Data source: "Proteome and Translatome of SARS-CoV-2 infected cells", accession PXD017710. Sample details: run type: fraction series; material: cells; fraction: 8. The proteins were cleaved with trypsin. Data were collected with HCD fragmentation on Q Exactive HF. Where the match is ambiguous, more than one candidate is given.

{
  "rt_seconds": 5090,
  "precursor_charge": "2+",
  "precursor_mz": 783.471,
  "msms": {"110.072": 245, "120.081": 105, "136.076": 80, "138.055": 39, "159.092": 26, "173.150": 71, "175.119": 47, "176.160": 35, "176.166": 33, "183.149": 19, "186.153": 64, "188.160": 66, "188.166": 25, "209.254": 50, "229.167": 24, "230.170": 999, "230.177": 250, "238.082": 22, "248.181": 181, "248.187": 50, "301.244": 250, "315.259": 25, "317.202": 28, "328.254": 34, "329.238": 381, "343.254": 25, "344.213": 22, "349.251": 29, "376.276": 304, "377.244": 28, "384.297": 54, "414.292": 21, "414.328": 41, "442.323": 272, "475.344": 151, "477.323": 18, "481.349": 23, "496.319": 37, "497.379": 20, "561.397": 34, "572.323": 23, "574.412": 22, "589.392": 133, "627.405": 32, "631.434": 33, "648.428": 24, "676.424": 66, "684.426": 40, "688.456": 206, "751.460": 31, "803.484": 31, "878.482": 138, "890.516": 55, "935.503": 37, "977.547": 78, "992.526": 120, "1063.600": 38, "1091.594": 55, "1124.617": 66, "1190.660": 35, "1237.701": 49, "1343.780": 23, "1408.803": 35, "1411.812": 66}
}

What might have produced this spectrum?
[TMT6plex]-VLFSSN[Deamidated]GGVVK[TMT6plex] (0.99)

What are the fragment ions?
- 376.28: y1
- 475.34: y2
- 574.41: y3
- 631.43: y4
- 688.46: y5
- 803.48: y6
- 890.52: y7
- 977.55: y8
- 1124.62: y9
- 1237.70: y10
- 329.24: b1
- 442.32: b2
- 589.39: b3
- 676.42: b4
- 878.48: b6
- 935.50: b7
- 992.53: b8
- 1091.59: b9
- 1190.66: b10
- 301.24: a1
- 414.33: a2
- 561.40: a3
- 648.43: a4
- 1063.60: a9
- 120.08: Imm-F
- 230.17: cleaved tag